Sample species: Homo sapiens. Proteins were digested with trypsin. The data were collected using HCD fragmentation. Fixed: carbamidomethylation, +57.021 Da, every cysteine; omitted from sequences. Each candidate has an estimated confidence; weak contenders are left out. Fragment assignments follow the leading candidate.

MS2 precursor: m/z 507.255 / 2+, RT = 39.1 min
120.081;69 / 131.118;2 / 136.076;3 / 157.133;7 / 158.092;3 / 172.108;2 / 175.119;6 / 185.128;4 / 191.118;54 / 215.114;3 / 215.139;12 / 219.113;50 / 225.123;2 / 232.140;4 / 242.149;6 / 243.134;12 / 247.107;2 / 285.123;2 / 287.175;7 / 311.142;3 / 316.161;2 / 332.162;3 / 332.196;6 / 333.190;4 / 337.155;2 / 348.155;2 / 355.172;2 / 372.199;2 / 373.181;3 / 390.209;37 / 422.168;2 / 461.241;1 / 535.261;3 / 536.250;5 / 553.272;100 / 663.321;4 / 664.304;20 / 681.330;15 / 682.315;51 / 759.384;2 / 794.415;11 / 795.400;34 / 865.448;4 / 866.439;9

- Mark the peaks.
  175.119 -> y1, 232.140 -> y2, 333.190 -> y3, 390.209 -> y4, 553.272 -> y5, 682.315 -> y6, 795.400 -> y7, 866.439 -> y8, 219.113 -> b2, 332.196 -> b3, 461.241 -> b4, 681.330 -> b6, 158.092 -> y1-NH3, 215.114 -> y2-NH3, 316.161 -> y3-NH3, 372.199 -> y4-H2O, 373.181 -> y4-NH3, 535.261 -> y5-H2O, 536.250 -> y5-NH3, 191.118 -> a2, 157.133 -> internal AI-CO, 185.128 -> internal AI, 215.139 -> internal IQ[Deamidated]-CO, 243.134 -> internal IQ[Deamidated], 120.081 -> imm. F, 136.076 -> imm. Y

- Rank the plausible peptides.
  FAIQ[Deamidated]YGTGR (0.99)

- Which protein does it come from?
  Napsin-A (NAPSA, O96009), residues 137 to 145.

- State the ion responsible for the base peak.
  m/z 553.272 corresponds to y5, i.e. the last 5 residues (YGTGR), charge 1+.

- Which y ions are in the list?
  y1, y2, y3, y4, y5, y6, y7 and y8.

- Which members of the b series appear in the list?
  b2, b3, b4 and b6.